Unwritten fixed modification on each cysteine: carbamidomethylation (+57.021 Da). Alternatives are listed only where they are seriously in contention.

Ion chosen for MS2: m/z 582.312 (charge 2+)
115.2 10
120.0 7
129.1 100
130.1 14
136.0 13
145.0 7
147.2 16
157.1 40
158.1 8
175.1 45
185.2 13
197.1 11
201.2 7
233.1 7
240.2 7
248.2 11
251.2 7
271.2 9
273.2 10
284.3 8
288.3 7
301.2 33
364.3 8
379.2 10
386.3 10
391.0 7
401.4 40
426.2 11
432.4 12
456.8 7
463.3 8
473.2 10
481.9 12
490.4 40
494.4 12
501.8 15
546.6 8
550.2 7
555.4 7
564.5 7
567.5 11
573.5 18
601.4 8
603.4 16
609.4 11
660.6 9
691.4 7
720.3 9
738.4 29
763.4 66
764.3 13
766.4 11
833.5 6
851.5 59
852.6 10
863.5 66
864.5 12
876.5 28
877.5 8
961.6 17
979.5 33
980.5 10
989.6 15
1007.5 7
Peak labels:
175.1 y1 +R
288.3 y2 +I
401.4 y3 +I
603.4 y5 +SD
766.4 y6 +Y
863.5 y7 +P
432.4 y7²⁺
145.0 b2 +SG
301.2 b3 +R
763.4 b7
876.5 b8 +I
989.6 b9 +I
271.2 y2-NH3
284.3 b3-NH3
273.2 a3
961.6 a9
573.5 precursor-H2O²⁺
136.0 immonium Y
764.3 b7 13C
864.5 y7 13C
877.5 b8 13C
Proposed peptide: SGRPYSDIIR
Probability correct: 99%
PTMs: none
Calculated mass: 1162.6095 Da
Explained intensity: 41%
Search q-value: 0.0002
Protein: ATP synthase gamma chain (atpG, P57123)

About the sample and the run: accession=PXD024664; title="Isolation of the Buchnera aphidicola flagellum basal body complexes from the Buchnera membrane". Origin (species): Buchnera aphidicola str. APS (Acyrthosiphon pisum). Sample conditions: strain: APS (symbiont of Acyrthosiphon pisum); material: Buchnera cells isolated from pea aphids; host: Acyrthosiphon pisum line LSR1, 4th instar. Digestion was done with trypsin. For these measurements the instrument was Orbitrap Fusion. Fragment tolerance: 0.5 m/z.